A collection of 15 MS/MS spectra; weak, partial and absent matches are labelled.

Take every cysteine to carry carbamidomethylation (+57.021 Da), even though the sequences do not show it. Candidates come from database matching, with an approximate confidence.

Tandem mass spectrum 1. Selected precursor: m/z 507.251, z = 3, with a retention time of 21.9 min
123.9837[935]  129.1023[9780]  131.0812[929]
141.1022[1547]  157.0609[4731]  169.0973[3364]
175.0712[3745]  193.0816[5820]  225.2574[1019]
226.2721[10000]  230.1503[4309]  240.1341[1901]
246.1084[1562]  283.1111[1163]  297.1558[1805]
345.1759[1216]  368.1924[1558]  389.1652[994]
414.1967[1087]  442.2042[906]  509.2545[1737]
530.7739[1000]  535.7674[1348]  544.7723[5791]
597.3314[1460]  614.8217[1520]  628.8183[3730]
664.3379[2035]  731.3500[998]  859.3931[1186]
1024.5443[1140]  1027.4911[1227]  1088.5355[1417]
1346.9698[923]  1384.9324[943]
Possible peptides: {"TKN[Deamidated]M[Oxidation]TKPGAAAPAASS": "moderate, 65%", "TKN[Deamidated]MTKP[Oxidation]GAAAPAASS": "very weak, 20%"}
Too few site-determining ions to place the modification firmly.
Source protein: glutamate--tRNA ligase (CHLRE_11g467547v5, A8JF35)
Assigned peaks, assuming the first: y2-H2O = 175.07; y2 = 193.08; b2 = 230.15; internal AAP = 240.13; y3-H2O = 246.11; internal PGAA = 297.16; b3 = 345.18; internal PGAAA = 368.19; y5-H2O = 414.20; b10++ = 509.25; b11-H2O++ = 535.77; b11++ = 544.77; b13++ = 628.82; b14++ = 664.34; b11-CH4SO = 1024.54; b11 = 1088.54

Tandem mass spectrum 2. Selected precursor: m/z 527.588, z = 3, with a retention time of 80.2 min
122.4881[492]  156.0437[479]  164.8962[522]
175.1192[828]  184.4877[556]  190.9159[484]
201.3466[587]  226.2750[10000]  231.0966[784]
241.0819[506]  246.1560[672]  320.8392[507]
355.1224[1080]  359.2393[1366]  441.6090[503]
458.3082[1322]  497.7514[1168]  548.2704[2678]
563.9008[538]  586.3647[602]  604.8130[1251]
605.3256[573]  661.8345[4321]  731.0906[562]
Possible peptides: {"EENLTGEAEQVLAR plus a sodium ion in place of a proton (+21.982 Da), site not determined": "strong, 90%"}
Source protein: Uncharacterized protein (CHLRE_09g390282v5, A0A2K3DE33)
Assigned peaks: y1 = 175.12; a2 = 231.10; b2-H2O = 241.08; y2 = 246.16; b3-H2O = 355.12; y3 = 359.24; y4 = 458.31; y9++ = 497.75; y10++ = 548.27; y5 = 586.36; y11++ = 604.81; y12++ = 661.83

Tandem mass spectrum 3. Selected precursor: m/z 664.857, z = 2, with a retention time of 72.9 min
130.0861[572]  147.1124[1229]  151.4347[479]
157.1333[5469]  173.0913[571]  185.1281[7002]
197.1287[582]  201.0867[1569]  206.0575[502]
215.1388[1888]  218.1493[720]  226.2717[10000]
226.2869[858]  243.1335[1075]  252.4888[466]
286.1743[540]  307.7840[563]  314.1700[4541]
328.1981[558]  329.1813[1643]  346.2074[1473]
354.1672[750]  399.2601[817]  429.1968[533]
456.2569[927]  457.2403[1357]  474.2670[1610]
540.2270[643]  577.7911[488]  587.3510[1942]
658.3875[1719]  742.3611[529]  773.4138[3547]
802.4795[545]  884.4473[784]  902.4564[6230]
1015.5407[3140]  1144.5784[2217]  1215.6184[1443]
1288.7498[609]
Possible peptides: {"IAQ[Deamidated]LEAEVADLR": "very strong, 99%"}
Share of listed intensity explained: 62%
Bond coverage: 6 of 11
Source protein: GRIP domain-containing protein (CHLRE_05g236050v5, A0A2K3DSS4)
Assigned peaks: a2 = 157.13; internal AQ[Deamidated]-CO = 173.09; b2 = 185.13; internal AQ[Deamidated] = 201.09; internal Q[Deamidated]L-CO = 215.14; internal Q[Deamidated]L = 243.13; a3 = 286.17; b3 = 314.17; internal EAEV = 429.20; y4-H2O = 456.26; y4-NH3 = 457.24; y4 = 474.27; y7 = 773.41; y8-H2O = 884.45; y8 = 902.46; y9 = 1015.54; y10 = 1144.58; y11 = 1215.62

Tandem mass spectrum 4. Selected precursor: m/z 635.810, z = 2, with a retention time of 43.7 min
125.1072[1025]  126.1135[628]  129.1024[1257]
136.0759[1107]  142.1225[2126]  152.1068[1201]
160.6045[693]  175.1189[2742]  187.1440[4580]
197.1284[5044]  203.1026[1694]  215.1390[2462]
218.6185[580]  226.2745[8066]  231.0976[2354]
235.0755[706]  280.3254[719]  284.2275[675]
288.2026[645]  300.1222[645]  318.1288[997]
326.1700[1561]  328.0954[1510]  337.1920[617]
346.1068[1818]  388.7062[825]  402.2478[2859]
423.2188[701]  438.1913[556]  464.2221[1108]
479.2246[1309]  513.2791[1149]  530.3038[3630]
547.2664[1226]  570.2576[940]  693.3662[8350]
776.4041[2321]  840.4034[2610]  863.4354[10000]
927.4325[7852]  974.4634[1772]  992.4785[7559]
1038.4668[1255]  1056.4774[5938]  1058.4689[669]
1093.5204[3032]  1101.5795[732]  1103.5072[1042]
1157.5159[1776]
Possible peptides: {"LTESM[Oxidation]YQNLR": "very strong, 99%"}
Share of listed intensity explained: 73%
Bond coverage: 9 of 9
Source protein: isoleucine--tRNA ligase (CHLRE_16g651750v5, A8J9F3)
Assigned peaks: imm. Y = 136.08; y1 = 175.12; a2 = 187.14; b2-H2O = 197.13; internal TE-CO = 203.10; b2 = 215.14; internal TE = 231.10; internal SM[Oxidation] = 235.08; y2 = 288.20; internal TES = 318.13; b3-H2O = 326.17; y3 = 402.25; y7++ = 464.22; y4-NH3 = 513.28; y4 = 530.30; y9-H2O++ = 570.26; y5 = 693.37; y6-CH4SO = 776.40; y6 = 840.40; y7-CH4SO = 863.44; y7 = 927.43; y8-CH4SO = 992.48; y8-H2O = 1038.47; y8 = 1056.48; y9-CH4SO = 1093.52; y9 = 1157.52

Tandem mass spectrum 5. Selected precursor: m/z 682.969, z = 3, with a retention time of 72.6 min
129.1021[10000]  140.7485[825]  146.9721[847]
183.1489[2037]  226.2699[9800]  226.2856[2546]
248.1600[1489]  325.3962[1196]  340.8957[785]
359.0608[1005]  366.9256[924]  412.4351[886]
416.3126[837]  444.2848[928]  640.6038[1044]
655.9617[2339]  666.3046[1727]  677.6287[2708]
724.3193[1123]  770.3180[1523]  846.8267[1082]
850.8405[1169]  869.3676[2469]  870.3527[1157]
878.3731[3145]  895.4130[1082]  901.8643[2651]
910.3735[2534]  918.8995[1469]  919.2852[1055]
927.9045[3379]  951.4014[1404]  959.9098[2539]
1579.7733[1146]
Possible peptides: {"KVEEDDNFM[Oxidation]DLVNPVTK + a calcium ion in place of two protons (+37.947 Da) (site open)": "weak, 40%", "another sequence or form": "weak, 60%"}
Assigned peaks: y1-H2O = 129.10; y2 = 248.16; y4 = 444.28; y11++ = 666.30; b14++ = 850.84; y15-CH4SO++ = 878.37; y15-NH3++ = 901.86; y15++ = 910.37; y16-CH4SO++ = 927.90; y16-NH3++ = 951.40; y16++ = 959.91

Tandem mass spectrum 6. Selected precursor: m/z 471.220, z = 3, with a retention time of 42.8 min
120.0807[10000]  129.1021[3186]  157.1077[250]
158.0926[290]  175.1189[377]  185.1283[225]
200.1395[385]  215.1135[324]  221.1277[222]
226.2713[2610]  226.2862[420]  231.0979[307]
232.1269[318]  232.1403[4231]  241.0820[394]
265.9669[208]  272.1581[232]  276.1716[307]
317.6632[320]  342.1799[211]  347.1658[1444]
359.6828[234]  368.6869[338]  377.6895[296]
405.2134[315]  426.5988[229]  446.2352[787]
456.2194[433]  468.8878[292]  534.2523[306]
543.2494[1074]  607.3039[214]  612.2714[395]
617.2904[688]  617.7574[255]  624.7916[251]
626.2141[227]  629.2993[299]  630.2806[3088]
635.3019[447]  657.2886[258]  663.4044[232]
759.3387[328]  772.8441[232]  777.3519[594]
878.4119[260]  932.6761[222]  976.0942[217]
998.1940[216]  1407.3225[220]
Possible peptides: {"FKEETFSN[Ammonia-loss]VDGR": "moderate, 75%", "another sequence or form": "very weak, 25%"}
Assigned peaks: imm. F = 120.08; y1-H2O = 157.11; y1-NH3 = 158.09; y1 = 175.12; y2-NH3 = 215.11; internal ET = 231.10; y2 = 232.14; b2 = 276.17; y3 = 347.17; b3 = 405.21; y4 = 446.24; b4 = 534.25; y5 = 543.25; a5 = 607.30; y6-H2O = 612.27; b5-H2O = 617.29; y6 = 630.28; b5 = 635.30; y7-H2O = 759.34; y7 = 777.35; y8 = 878.41

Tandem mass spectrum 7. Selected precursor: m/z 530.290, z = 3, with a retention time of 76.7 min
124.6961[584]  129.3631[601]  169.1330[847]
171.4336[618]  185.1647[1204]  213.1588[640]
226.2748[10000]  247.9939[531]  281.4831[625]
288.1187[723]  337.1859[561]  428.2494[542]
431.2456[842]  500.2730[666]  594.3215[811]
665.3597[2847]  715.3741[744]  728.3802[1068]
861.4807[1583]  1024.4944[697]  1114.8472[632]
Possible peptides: {"VLTGEVEPVAGTVW[Trp->Kynurenin]K": "weak, 40%", "another sequence or form": "weak, 60%"}
Assigned peaks: a2 = 185.16; b2 = 213.16; internal TGE = 288.12; y2 = 337.19; y8++ = 431.25; b5 = 500.27; y5 = 594.32; y6 = 665.36; b7 = 728.38; y8 = 861.48

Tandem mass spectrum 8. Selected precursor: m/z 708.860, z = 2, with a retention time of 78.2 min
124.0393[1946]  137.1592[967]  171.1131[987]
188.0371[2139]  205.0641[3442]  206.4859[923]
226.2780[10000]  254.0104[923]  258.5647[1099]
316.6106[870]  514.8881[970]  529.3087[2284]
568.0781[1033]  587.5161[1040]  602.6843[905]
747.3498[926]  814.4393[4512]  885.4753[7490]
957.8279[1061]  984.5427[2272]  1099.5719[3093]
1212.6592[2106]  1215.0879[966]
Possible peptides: {"GM[Oxidation]LDVAGLDSAVPR": "strong, 90%"}
Share of listed intensity explained: 50%
Bond coverage: 6 of 13
Assigned peaks: internal VA = 171.11; b2 = 205.06; y5 = 529.31; y8 = 814.44; y9 = 885.48; y10 = 984.54; y11 = 1099.57; y12 = 1212.66

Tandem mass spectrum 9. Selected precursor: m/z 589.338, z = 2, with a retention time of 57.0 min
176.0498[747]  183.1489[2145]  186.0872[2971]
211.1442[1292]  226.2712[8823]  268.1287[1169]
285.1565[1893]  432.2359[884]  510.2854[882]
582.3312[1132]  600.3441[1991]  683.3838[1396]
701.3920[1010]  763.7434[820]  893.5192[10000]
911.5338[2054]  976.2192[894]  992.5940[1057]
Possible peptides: {"NAVPIT[Dehydrated]PTLNR": "very weak, 35%", "another sequence or form": "moderate, 65%"}
Assigned peaks: internal PI-CO = 183.15; b2 = 186.09; internal PI = 211.14; b3-NH3 = 268.13; b3 = 285.16; y5-H2O = 582.33; y5 = 600.34; y6 = 683.38; y8 = 893.52; y9 = 992.59

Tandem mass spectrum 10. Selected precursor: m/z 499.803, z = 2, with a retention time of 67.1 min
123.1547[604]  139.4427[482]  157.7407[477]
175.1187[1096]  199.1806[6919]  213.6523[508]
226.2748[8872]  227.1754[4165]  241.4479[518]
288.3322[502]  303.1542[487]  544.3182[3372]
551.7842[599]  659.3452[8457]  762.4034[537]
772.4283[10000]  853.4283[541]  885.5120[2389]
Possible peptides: {"ILLN[Deamidated]NAALR": "very strong, 98%"}
Share of listed intensity explained: 72%
Bond coverage: 5 of 8
Source protein: Elongation factor 3 (CHLRE_04g222700v5, A8ISZ1)
Assigned peaks: y1 = 175.12; a2 = 199.18; b2 = 227.18; y5 = 544.32; y6 = 659.35; y7 = 772.43; y8 = 885.51

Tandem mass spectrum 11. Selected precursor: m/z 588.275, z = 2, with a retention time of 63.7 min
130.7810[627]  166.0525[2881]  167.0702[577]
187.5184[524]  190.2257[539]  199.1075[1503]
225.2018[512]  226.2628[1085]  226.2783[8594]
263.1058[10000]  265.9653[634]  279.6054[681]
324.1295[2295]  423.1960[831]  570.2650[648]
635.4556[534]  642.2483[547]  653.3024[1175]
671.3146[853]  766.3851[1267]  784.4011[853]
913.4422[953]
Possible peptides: {"EGHVFTIEPM[Oxidation]": "very strong, 99%"}
Share of listed intensity explained: 61%
Bond coverage: 7 of 9
Source protein: Methionine aminopeptidase (CHLRE_06g279750v5, A8J1Z0)
Assigned peaks: y1 = 166.05; y2-CH4SO = 199.11; y2 = 263.11; b3 = 324.13; b4 = 423.20; b5 = 570.27; b6-H2O = 653.30; b6 = 671.31; b7-H2O = 766.39; b7 = 784.40; b8 = 913.44

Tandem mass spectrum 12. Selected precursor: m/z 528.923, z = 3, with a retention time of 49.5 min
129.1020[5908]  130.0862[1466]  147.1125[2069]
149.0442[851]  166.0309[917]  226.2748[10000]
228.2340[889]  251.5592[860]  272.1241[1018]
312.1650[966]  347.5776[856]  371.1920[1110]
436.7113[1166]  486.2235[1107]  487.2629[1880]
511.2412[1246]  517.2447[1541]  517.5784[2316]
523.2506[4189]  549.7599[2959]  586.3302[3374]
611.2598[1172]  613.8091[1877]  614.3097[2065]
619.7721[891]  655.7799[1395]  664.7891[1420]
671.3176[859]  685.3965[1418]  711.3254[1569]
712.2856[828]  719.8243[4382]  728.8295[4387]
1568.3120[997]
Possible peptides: {"KDDKPEGGFEILAK, carrying a calcium ion in place of two protons (+37.947 Da) at an undetermined site": "weak, 40%", "another sequence or form": "weak, 60%"}
Assigned peaks: y1-H2O = 129.10; y1-NH3 = 130.09; y1 = 147.11; y8++ = 436.71; y13+++ = 486.22; precursor-NH3+++ = 523.25; y10++ = 549.76; y11++ = 613.81; y11++ 13C = 614.31; y12++ = 671.32; b13-NH3++ = 711.33; b13++ = 719.82; y13++ = 728.83

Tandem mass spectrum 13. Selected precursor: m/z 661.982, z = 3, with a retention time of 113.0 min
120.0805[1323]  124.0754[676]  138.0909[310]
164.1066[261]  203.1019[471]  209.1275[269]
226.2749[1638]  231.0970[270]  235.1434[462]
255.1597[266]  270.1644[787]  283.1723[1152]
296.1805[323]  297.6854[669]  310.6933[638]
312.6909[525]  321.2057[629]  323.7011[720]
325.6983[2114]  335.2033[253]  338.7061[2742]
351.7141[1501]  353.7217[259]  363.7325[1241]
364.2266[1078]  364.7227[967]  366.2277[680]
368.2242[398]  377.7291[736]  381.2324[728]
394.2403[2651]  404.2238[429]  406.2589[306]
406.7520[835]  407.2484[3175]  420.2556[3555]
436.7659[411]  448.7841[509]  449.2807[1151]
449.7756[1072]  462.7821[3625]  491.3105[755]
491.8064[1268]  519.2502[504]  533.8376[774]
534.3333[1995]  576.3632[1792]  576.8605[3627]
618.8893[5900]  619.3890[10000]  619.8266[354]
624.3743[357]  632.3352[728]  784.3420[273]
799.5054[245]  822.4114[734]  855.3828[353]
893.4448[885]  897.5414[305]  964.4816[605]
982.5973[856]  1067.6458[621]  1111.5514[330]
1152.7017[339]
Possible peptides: {"TESGAVDAAAFAAW[Trp->Kynurenin]LDAASR": "weak, 40%", "another sequence or form": "weak, 60%"}
Assigned peaks: imm. F = 120.08; a2 = 203.10; b2 = 231.10; y4 = 404.22; y5 = 519.25; y6 = 632.34; b9-H2O = 784.34; y7 = 822.41; b10-H2O = 855.38; y8 = 893.44; y9 = 964.48; y10 = 1111.55

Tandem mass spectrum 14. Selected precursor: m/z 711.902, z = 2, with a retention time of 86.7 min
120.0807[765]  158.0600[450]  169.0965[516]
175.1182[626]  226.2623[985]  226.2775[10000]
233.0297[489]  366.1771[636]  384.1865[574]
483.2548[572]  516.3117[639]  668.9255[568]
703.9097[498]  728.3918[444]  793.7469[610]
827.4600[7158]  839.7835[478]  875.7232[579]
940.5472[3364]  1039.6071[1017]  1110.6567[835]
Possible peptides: {"SAGPAVLPVDVLER": "strong, 90%"}
Share of listed intensity explained: 50%
Bond coverage: 6 of 13
Source protein: Phosphoserine aminotransferase (CHLRE_07g331550v5, A8IH03)
Assigned peaks: internal PA = 169.10; y1 = 175.12; b5-H2O = 366.18; b5 = 384.19; b6 = 483.25; y4 = 516.31; y7 = 827.46; y8 = 940.55; y9 = 1039.61; y10 = 1110.66

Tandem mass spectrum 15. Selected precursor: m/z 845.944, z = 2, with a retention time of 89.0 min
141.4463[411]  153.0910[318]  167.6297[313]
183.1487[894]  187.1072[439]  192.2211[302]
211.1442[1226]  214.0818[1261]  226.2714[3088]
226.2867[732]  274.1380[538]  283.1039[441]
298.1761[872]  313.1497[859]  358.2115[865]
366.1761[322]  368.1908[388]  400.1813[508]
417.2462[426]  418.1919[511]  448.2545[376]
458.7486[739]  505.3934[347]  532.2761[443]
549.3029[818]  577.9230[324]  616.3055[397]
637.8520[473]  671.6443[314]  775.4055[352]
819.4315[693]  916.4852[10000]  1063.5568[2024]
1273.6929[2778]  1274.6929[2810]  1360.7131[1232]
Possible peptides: {"GSSVSPLFPGGGVTFGPK": "strong, 90%"}
Share of listed intensity explained: 79%
Bond coverage: 7 of 17
Source protein: Large ribosomal subunit protein uL4c (CHLRE_11g479500v5, Q84U22)
Assigned peaks: internal PL-CO = 183.15; internal SV = 187.11; internal PL = 211.14; b3-H2O = 214.08; internal SSV = 274.14; internal SPL = 298.18; b4-H2O = 313.15; internal PLF = 358.21; internal PGGGV = 368.19; b5-H2O = 400.18; b5 = 418.19; y4 = 448.25; y10++ = 458.75; y11++ = 532.28; y5 = 549.30; b8 = 775.41; y9 = 819.43; y10 = 916.49; y11 = 1063.56; y13 = 1273.69; y13 13C = 1274.69; y14 = 1360.71

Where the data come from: The study covers Synechocystis sp. PCC 6803 and Chlamydomonas reinhardtii. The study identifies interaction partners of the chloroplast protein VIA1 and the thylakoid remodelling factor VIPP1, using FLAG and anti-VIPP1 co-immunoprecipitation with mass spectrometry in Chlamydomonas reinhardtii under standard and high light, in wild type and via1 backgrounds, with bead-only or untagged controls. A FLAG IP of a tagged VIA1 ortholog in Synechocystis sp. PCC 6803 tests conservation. Conditions of this sample: extract: co-immunoprecipitation eluate, in-gel trypsin digest. Enzyme used for proteolysis: trypsin. The technique used to fragment the peptides was HCD.